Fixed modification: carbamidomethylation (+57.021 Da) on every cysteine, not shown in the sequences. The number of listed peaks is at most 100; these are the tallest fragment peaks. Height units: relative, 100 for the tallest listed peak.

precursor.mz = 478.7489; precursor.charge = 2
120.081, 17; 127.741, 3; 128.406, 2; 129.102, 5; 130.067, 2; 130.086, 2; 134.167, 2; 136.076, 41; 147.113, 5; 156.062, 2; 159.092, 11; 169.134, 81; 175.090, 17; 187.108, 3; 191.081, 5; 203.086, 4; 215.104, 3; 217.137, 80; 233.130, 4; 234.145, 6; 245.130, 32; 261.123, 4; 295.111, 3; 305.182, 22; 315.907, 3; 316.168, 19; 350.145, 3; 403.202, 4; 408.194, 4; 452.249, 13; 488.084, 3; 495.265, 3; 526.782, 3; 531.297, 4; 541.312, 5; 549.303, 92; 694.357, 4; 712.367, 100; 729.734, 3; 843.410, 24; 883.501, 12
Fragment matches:
* 147.113 = y1 +K
* 234.145 = y2 +S
* 305.182 = y3 +A
* 452.249 = y4 +F
* 549.303 = y5 +P
* 712.367 = y6 +Y
* 843.410 = y7 +M
* 245.130 = b2 +LM
* 408.194 = b3 +Y
* 129.102 = y1-H2O
* 130.086 = y1-NH3
* 531.297 = y5-H2O
* 694.357 = y6-H2O
* 217.137 = a2
* 233.130 = int. YP-CO
* 261.123 = int. YP
* 295.111 = int. MY
* 316.168 = int. PFA
* 120.081 = imm(F)
* 136.076 = imm(Y)
Candidates: {"LMYPFASK": "near certain"}
PTMs: none | Formula: C46H69N9O11S | Explained intensity: 73% | Cleavages seen: 7 of 7 | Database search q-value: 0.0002 | Measured neutral mass: 955.483 Da

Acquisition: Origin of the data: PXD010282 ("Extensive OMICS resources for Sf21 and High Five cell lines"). The study's record names Spodoptera frugiperda and Trichoplusia ni. Recorded for this sample: strain: High Five; material: cells; extract: tryptic peptides, high pH reversed-phase prefractionated; method: MaxQuant Andromeda peak list, HCD FTMS. Proteins were subjected to digestion with trypsin. Where isotope peaks gave a fragment's charge, it was converted to its singly charged m/z.